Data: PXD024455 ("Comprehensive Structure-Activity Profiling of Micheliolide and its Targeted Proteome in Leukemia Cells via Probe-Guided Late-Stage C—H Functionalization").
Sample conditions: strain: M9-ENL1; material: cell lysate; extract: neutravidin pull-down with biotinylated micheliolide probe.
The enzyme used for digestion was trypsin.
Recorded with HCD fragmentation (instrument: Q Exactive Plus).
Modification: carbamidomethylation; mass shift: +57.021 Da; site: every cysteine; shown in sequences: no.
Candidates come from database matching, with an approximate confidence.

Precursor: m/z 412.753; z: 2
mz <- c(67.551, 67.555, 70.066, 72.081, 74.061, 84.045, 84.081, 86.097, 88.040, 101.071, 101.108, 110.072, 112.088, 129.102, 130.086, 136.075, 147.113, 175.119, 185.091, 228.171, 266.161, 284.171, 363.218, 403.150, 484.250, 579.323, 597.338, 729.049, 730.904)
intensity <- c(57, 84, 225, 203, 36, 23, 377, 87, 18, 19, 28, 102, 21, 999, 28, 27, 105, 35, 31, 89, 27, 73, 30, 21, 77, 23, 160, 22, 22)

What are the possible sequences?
{"VKLAEHK": "confident, 98%"}

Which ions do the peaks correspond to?
72.08 V immonium | 84.05 E-H2O immonium | 84.08 K-NH3 immonium | 86.10 L/I immonium | 101.11 K immonium | 110.07 H immonium | 129.10 y1-H2O | 130.09 y1-NH3 | 147.11 y1 | 228.17 b2 | 266.16 y2-H2O | 284.17 y2 | 363.22 y6^2+ | 484.25 y4 | 579.32 y5-H2O | 597.34 y5

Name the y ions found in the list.
y1, y2, y4, y5 and y6.